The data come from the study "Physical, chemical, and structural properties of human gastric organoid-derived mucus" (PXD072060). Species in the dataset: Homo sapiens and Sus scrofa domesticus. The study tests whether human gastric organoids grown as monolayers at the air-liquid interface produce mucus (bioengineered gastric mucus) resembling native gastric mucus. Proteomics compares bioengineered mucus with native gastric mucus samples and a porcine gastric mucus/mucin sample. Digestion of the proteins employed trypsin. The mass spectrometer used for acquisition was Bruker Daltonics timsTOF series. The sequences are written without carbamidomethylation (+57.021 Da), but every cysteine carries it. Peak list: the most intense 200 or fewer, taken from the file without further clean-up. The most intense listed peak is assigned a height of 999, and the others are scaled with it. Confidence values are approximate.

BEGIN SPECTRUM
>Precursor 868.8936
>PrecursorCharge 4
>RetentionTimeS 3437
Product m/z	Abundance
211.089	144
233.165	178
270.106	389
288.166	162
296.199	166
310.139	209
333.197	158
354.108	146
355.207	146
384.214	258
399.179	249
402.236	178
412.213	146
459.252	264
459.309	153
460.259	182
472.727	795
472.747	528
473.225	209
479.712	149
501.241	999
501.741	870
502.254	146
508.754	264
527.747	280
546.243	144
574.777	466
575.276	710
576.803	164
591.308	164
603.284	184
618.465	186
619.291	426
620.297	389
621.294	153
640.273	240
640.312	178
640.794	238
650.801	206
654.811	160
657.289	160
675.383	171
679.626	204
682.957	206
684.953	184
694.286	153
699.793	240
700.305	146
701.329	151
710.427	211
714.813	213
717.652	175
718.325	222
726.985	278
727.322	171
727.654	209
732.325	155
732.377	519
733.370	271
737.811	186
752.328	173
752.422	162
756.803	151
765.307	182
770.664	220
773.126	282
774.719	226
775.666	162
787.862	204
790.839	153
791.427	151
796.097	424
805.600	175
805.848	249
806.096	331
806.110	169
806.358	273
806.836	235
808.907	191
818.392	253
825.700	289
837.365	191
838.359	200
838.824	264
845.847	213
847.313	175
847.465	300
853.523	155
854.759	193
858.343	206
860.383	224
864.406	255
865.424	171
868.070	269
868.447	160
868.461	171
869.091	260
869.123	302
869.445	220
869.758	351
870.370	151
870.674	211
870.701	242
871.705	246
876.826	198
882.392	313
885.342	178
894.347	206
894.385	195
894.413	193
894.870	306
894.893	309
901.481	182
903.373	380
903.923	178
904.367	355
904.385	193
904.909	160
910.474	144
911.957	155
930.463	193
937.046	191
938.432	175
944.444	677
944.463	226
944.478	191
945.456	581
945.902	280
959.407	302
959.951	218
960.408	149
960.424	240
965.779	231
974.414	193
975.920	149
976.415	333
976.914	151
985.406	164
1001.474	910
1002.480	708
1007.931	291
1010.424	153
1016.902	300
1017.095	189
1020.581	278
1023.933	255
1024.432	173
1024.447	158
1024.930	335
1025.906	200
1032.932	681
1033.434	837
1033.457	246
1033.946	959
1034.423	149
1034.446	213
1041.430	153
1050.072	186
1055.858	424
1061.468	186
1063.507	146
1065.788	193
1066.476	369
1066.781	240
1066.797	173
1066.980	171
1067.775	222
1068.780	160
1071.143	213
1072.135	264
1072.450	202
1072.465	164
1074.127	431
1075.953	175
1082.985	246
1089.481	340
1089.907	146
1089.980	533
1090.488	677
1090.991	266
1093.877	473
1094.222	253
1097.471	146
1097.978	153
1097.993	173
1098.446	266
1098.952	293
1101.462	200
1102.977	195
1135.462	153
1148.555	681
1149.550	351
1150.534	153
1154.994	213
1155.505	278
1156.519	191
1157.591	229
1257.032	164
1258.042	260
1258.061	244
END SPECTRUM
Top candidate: LFPNSLDQTDMHGDSEYNIM(+15.99)FGPDICGPGTK
Chance of being right: 85%
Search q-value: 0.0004 | Stretches of unproven order: L1-E16, P23-D24, P28-K31
Assigned peaks: 233.165 = a2, 402.236 = y4, 459.252 = y5, 472.727 = y9 2+, 473.225 = y9 2+ iso1, 501.241 = y10 2+, 501.741 = y10 2+ iso1, 574.777 = y11 2+, 619.291 = y6, 732.377 = y7, 894.385 = b16 2+, 894.893 = b16 2+ iso1, 944.444 = y9, 975.920 = b17 2+, 976.415 = b17 2+ iso1, 976.914 = b17 2+ iso2, 1001.474 = y10, 1002.480 = y10 iso1, 1023.933 = b18-H2O 2+, 1024.432 = b18-H2O 2+ iso1, 1024.930 = b18-H2O 2+ iso2, 1032.932 = b18 2+, 1033.434 = b18 2+ iso1, 1089.481 = b19 2+, 1089.980 = b19 2+ iso1, 1090.488 = b19 2+ iso2, 1090.991 = b19 2+ iso3, 1097.471 = y20-NH3 2+, 1097.978 = y20-NH3 2+ iso1, 1148.555 = y11, 1149.550 = y11 iso1